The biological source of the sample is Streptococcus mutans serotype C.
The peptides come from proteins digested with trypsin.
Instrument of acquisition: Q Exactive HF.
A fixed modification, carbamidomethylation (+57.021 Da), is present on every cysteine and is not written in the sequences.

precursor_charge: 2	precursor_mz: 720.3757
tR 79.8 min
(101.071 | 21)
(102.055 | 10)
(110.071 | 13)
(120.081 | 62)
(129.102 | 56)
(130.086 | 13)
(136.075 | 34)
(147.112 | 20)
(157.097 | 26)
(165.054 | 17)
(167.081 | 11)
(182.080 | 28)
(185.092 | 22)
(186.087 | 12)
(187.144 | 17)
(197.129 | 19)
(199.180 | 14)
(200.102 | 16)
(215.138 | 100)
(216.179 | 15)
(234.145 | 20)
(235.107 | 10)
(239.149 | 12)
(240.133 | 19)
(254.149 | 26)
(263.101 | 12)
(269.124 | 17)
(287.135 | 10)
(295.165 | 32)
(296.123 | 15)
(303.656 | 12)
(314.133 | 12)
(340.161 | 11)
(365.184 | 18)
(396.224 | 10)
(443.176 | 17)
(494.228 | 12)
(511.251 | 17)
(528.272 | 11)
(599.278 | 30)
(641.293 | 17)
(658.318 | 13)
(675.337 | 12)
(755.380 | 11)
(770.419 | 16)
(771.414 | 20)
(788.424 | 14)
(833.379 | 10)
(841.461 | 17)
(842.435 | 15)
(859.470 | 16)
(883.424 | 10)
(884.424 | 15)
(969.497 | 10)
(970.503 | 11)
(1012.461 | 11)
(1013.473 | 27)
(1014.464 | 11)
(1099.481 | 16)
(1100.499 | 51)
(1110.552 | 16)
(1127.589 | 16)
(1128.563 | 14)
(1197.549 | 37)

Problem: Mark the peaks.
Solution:
182.080 y1
295.165 y2
528.272 b5
675.337 b6
788.424 b7
859.470 b8
239.149 b2-H2O
240.133 b2-NH3
396.224 b4-NH3
511.251 b5-NH3
658.318 b6-NH3
770.419 b7-H2O
771.414 b7-NH3
841.461 b8-H2O
842.435 b8-NH3
969.497 b9-H2O
970.503 b9-NH3
1127.589 b11-H2O
1128.563 b11-NH3
101.071 a1
269.124 QGT-H2O internal
287.135 QGT internal
120.081 imm. F
136.075 imm. Y

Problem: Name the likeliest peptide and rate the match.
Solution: QKGVDFLAQGTLY (prob. 99%)